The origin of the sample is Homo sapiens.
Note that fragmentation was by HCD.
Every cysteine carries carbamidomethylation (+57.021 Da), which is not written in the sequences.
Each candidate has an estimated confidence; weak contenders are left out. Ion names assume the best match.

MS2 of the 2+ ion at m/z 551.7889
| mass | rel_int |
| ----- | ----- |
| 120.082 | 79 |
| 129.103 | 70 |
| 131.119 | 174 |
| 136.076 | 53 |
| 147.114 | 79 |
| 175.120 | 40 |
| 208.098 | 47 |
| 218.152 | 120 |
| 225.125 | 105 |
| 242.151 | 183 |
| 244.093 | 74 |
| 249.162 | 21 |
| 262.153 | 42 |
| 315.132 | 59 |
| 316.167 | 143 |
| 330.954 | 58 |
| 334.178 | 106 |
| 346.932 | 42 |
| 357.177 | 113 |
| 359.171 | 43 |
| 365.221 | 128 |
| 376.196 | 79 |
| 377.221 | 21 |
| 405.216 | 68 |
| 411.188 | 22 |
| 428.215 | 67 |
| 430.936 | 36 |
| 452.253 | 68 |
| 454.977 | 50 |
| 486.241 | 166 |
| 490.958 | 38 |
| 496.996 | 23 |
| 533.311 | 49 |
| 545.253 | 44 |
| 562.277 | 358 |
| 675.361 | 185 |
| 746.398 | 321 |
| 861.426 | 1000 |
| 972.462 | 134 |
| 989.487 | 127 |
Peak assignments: 175.120 y1 +R; 262.153 y2 +S; 376.196 y3 +N; 562.277 y4 +W; 675.361 y5 +I; 746.398 y6 +A; 861.426 y7 +D; 989.487 y8 +Q; 242.151 b2 +IQ; 357.177 b3 +D; 428.215 b4 +A; 359.171 y3-NH3; 545.253 y4-NH3; 972.462 y8-NH3; 486.241 y8-H2O(2+); 225.125 b2-NH3; 411.188 b4-NH3; 244.093 int. QD; 315.132 int. QDA
ID: IQDAIWNSR
P(correct): 99%
Elemental formula: C48H75N15O15 | Monoisotopic mass: 1101.5567 Da | Precursor error: +5.9 ppm | Share of listed intensity explained: 68% | Protein match: Toll-like receptor 5 (TLR5, O60602) | Residues: 744-752 | Organism: Homo sapiens | Observed mass: 1101.563 Da | Order not fixed by the main ion series: none